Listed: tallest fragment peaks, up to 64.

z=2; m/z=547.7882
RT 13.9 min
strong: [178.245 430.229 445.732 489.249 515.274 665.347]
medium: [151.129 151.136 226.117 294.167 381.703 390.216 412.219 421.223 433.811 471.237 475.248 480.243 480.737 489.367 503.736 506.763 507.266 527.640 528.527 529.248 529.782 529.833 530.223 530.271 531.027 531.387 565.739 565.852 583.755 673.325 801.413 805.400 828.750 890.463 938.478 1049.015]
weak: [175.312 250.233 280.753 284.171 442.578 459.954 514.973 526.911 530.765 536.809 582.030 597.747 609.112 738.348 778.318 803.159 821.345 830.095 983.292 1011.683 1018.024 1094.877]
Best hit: HRVSGQPQSV (prob. 0.95)
Modified residues: none; Formula: C45H75N17O15; Mass error: -0.9 ppm; Intensity explained: 44%; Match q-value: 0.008; Taxon: Homo sapiens; Residues the ladder does not order: H1-R2, V3-Q6
Ion assignments: b6 (665.347), b8(2+) (445.732), b9(2+) (489.249), y4 (430.229), b9-H2O(2+) (480.243), b2 (294.167), b7(2+) (381.703), y8 (801.413), int. QP (226.117), y4-H2O (412.219), b8 (890.463), b9-NH3(2+) (480.737)

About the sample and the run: Derived from Homo sapiens. The sample: material: CD34-enriched hematopoietic progenitor cells from mobilized blood; clinical group: benign (no hematological malignancy); extract: HLA class I peptides (W6/32 immunoaffinity); method: nano-LC-MS/MS, Orbitrap Fusion Lumos, CID, positive. Enzyme: none (no digestion step). Fragmentation was done with CID.